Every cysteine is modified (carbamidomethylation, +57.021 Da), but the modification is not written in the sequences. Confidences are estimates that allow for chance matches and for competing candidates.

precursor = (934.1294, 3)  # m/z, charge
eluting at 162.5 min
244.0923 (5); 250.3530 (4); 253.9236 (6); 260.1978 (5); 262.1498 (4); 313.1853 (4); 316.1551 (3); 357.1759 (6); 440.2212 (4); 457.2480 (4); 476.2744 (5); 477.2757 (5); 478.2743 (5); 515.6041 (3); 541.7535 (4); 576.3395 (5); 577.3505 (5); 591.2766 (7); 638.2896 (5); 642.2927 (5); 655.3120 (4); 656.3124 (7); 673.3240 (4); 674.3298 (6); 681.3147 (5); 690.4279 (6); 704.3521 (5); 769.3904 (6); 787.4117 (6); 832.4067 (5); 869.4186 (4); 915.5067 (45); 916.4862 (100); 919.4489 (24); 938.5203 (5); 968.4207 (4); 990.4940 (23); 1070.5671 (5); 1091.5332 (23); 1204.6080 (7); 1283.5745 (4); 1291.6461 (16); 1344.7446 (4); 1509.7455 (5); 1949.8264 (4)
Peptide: ANHMNIESAISDLLSLTASQIEEASR
Certainty: highly likely
Chemical formula: C116H194N34O44S
Monoisotopic mass: 2799.3709 Da
Error: -1.6 ppm
Share of listed intensity explained: 34%
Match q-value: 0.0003
Observed mass: 2799.366 Da
Assignments:
y2	262.15
internal-NIE	357.18
y5	591.28
b12^2	642.29
b6	681.31
y6	704.35
y7	832.41
y8	919.45
b9	968.42
y9	990.49
y10	1091.53
y11	1204.61
b12	1283.57
y12	1291.65
b14	1509.75

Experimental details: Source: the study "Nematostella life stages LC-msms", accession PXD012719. Material from Nematostella vectensis was analysed. Proteolytic enzyme: trypsin. The mass spectrometer used was Q Exactive, with HCD as the fragmentation method.